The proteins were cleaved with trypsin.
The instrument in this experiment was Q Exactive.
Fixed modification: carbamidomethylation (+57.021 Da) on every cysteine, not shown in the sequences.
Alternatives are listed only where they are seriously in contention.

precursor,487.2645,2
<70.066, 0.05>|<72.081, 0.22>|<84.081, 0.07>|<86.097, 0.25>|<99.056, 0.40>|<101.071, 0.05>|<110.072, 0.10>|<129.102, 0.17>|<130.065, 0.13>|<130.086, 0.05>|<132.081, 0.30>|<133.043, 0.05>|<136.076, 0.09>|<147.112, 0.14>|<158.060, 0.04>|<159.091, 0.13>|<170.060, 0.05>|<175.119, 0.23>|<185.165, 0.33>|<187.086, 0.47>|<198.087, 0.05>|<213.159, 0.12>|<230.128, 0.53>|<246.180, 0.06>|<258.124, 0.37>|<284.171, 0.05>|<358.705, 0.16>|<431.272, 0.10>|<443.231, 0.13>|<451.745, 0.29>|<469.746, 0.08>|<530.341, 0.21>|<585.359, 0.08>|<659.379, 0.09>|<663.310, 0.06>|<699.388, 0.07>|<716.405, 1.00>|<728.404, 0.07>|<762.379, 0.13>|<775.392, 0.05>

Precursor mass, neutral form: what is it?
Evaluating 2 × (m/z − 1.00728) gives 972.514 Da.

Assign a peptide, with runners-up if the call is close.
AWGEVQKR
How sure: 99%

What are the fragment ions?
y6: 716.41
a2: 230.13
b2: 258.12
y7^2+: 451.75
y1: 175.12
imm. V: 72.08
y4: 530.34
y6^2+: 358.71
y7-NH3^2+: 443.23
imm. W: 159.09
y3: 431.27
y5: 659.38
imm. K-NH3: 84.08
imm. Q: 101.07

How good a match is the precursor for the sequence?
Calculated m/z 487.2643 implies an error of +0.3 ppm.